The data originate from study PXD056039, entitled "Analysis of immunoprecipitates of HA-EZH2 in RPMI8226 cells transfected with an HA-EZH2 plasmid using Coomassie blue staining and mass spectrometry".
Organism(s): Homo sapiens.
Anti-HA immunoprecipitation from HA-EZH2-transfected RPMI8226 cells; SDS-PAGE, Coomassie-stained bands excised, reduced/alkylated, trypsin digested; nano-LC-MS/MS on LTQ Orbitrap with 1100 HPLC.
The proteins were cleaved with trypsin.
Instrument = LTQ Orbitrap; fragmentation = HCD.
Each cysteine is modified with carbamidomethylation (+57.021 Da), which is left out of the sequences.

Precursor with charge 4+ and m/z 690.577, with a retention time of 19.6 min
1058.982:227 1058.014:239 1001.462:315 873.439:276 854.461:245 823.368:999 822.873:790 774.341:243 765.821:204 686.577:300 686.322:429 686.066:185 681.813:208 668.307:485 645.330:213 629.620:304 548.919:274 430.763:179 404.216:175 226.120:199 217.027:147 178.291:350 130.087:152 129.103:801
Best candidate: KNTETALDNKPCGPQCYQHLEGAK
Confidence in the match: probable
Mods: only the fixed ones
Chemical formula: C115H183N35O40S2
Theoretical neutral mass: 2758.2803 Da
Share of listed intensity explained: 77%
Bond coverage: 6 of 23
Source protein: Histone-lysine N-methyltransferase EZH2 (EZH2, Q15910)
Residues: 309-332
Organism: Homo sapiens
Neutral mass: 2758.279 Da
Order not fixed by the main ion series: K1-A6, N9-K10, C12-L20, E21-K24
Assigned peaks: 129.10: y1-H2O+ | 130.09: y1-NH3+ | 226.12: b2-NH3+ | 404.22: y4+ | 548.92: y14+++ | 629.62: y16+++ | 645.33: b6+ | 686.07: prec-H2O++++ | 686.32: prec-NH3++++ | 686.58: prec-NH3++++ iso1 | 765.82: y13-NH3++ | 774.34: y13++ | 822.87: y14++ | 823.37: y14++ iso1 | 873.44: b8+ | 1001.46: y17++ | 1058.01: y18++